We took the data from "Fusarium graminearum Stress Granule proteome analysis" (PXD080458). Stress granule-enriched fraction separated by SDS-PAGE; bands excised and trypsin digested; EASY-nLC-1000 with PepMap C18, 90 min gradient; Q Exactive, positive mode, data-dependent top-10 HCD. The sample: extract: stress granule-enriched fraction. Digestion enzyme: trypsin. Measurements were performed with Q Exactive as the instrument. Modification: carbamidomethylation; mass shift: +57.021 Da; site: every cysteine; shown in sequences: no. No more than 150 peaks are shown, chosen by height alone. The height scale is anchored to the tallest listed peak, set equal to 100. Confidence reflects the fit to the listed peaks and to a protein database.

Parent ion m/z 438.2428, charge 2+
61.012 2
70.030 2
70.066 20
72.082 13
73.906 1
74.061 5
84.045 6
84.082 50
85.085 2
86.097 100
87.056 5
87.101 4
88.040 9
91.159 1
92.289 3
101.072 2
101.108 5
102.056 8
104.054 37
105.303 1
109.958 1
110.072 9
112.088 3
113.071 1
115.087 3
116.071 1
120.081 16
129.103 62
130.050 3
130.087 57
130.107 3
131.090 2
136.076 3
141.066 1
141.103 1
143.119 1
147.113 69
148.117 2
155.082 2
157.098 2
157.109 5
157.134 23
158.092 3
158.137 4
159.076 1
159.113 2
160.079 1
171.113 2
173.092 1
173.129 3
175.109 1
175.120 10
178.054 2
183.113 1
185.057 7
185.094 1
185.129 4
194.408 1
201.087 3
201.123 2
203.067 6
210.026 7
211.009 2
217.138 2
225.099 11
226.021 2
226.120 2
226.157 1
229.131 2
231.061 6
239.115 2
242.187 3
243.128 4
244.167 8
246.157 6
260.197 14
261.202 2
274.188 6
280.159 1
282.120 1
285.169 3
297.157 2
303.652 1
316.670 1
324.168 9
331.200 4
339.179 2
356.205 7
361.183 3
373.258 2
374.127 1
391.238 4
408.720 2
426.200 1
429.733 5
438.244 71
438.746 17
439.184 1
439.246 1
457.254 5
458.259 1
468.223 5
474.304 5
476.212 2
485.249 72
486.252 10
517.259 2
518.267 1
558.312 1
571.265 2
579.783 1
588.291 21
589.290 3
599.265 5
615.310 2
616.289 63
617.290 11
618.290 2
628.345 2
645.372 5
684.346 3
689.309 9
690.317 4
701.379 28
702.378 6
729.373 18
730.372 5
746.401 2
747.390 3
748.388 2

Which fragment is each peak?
{"147.113": "y1", "260.197": "y2", "391.238": "y3", "285.169": "b2", "356.205": "b3", "485.249": "b4", "243.128": "b4++", "616.289": "b5", "729.373": "b6", "129.103": "y1-H2O", "130.087": "y1-NH3", "242.187": "y2-H2O", "339.179": "b3-NH3", "468.223": "b4-NH3", "599.265": "b5-NH3", "457.254": "a4", "588.291": "a5", "701.379": "a6", "429.733": "prec-NH3++", "438.244": "prec++", "173.092": "internal-AE-CO", "201.087": "internal-AE", "84.045": "imm E-H2O", "84.082": "imm K-NH3", "86.097": "imm L/I", "101.072": "imm Q", "101.108": "imm K", "102.056": "imm E", "104.054": "imm M", "112.088": "imm R-NH3", "85.085": "imm K-NH3 iso1", "87.101": "imm L/I iso1", "130.107": "y1-H2O iso1", "131.090": "y1-NH3 iso1", "148.117": "y1 iso1", "261.202": "y2 iso1", "438.746": "prec++ iso1", "439.246": "prec++ iso2", "458.259": "a4 iso1", "486.252": "b4 iso1", "589.290": "a5 iso1", "617.290": "b5 iso1", "618.290": "b5 iso2", "702.378": "a6 iso1", "730.372": "b6 iso1"}

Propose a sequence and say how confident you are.
RQAEMLK
Certainty: firm

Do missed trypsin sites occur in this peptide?
After R1; 1 in total.

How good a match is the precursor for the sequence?
Error in ppm: +1.8 (calculated m/z 438.2420).

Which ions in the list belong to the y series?
y1, y2 and y3.